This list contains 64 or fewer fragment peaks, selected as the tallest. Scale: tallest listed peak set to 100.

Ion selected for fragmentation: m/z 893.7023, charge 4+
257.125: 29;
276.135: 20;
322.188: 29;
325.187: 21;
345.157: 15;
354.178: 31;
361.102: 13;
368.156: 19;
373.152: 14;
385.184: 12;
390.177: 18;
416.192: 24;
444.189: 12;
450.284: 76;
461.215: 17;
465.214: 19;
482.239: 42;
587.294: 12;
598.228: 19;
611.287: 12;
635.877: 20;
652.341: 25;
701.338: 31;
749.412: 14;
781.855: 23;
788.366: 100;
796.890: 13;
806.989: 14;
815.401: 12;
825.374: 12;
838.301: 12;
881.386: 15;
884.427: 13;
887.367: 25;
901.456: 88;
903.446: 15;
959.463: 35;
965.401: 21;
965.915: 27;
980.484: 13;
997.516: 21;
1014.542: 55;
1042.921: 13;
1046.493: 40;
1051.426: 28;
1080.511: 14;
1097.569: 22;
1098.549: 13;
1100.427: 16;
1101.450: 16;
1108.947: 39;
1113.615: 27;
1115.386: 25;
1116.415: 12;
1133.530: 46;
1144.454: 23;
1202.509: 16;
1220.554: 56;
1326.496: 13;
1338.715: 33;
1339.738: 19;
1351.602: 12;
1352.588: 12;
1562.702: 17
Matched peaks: 587.29 y5+ | 701.34 y6+ | 788.37 y7+ | 901.46 y8+ | 1014.54 y9+ | 1113.62 y10+ | 1338.72 y12+ | 997.52 y18++ | 884.43 y8-NH3+ | 1080.51 b9-NH3+ | 325.19 int. PQV | 354.18 int. QQP | 385.18 int. QQQ | 482.24 int. QQQP
Candidates, best first:
1. SQLQQQQQQPQQQPQQQSSPQVIISNNNSPR, 90%
PTMs: none
Explained intensity: 32%
Source protein: PH domain-containing protein DDB_G0275795 (DDB_G0275795, Q1ZXL0)
Protein positions: 429-459
Order taken from the database: S1-Q13, P14-S19, P20-Q21, N27-R31

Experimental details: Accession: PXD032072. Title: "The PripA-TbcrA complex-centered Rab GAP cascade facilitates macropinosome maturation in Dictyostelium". Origin (species): Dictyostelium discoideum. Anti-GFP immunoprecipitation from cell lysates, SDS-PAGE, lane cut into three slices, in-gel trypsin digestion; Easy-nLC1000 C18 120 min gradient, Q Exactive top-15 DDA HCD. Protease: trypsin. These are HCD spectra acquired on Q Exactive.